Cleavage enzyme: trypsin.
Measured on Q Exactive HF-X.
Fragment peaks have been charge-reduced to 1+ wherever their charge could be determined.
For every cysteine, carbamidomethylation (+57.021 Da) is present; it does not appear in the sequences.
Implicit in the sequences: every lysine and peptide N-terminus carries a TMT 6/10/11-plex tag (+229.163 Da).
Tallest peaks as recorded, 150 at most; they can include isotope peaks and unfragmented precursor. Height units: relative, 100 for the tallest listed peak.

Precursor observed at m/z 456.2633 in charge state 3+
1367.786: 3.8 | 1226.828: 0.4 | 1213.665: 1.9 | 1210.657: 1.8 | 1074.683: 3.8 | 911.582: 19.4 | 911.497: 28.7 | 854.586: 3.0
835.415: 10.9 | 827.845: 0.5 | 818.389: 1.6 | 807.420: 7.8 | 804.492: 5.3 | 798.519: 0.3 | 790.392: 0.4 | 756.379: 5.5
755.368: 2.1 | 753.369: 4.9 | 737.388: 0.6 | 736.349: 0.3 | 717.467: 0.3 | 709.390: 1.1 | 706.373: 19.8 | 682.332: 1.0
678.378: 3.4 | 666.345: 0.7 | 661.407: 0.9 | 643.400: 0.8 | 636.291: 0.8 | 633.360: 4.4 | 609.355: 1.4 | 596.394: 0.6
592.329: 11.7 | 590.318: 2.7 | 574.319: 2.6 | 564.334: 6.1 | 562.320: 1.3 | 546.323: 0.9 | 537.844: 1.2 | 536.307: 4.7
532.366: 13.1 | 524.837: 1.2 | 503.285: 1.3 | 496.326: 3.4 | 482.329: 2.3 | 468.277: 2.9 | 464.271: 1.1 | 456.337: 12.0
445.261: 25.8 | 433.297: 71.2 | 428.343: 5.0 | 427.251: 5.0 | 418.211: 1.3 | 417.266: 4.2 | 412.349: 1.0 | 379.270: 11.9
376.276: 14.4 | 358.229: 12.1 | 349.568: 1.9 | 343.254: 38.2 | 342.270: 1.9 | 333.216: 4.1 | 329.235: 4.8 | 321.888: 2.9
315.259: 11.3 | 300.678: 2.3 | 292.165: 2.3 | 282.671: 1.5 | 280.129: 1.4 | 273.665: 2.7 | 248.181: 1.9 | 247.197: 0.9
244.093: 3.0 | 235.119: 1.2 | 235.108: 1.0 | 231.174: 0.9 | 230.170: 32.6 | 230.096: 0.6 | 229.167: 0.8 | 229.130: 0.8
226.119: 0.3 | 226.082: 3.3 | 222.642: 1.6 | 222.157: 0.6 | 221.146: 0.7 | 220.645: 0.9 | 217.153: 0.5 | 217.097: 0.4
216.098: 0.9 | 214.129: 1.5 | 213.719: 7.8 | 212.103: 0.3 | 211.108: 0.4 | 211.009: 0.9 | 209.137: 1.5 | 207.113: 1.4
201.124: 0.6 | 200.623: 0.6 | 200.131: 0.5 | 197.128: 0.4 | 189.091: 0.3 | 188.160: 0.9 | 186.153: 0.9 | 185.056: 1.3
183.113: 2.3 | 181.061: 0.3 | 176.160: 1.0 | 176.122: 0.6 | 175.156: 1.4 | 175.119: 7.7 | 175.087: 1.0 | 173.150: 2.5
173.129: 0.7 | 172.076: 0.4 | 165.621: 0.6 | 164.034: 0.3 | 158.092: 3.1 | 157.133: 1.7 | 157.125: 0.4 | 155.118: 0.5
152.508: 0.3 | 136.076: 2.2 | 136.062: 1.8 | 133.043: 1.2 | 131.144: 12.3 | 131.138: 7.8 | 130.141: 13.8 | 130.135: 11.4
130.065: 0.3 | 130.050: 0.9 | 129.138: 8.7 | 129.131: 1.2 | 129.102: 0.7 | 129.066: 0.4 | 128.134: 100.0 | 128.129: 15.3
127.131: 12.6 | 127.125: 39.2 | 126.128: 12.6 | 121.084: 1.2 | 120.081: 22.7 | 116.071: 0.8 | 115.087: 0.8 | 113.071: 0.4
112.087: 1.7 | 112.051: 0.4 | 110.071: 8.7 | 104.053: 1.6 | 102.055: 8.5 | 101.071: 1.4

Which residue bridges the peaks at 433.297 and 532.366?
The interval measures 99.069 and matches valine (V), residue mass 99.068.

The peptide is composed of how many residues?
8 residues long.

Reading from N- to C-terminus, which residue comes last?
Lysine (K)

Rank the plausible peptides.
QSFNEVGK (prob. 99%)

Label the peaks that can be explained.
reporter (128.134); y2 (433.297); reporter (127.125); whole tag (230.170); b2 (445.261); imm(F) (120.081); b4 (706.373); reporter (128.129); y1 (376.276); reporter (130.141); y3 (532.366); reporter (127.131); reporter (126.128); reporter (131.144); b1 (358.229); b3 (592.329); reporter (130.135); b5 (835.415); reporter (129.138); imm(E) (102.055); a5 (807.420); reporter (131.138); a3 (564.334); b2-H2O (427.251); a2 (417.266); a4 (678.378); internal-NE-H2O (226.082); internal-NE (244.093); b3-H2O (574.319); b5-NH3 (818.389); imm(Q) (101.071); internal-SF-CO (207.113); imm(F) 13C (121.084); reporter (129.131); internal-SF (235.108); internal-NE-CO (216.098); whole tag 13C (231.174); y4 (661.407); y4-H2O (643.400); y2++ (217.153); internal-SF-H2O (217.097)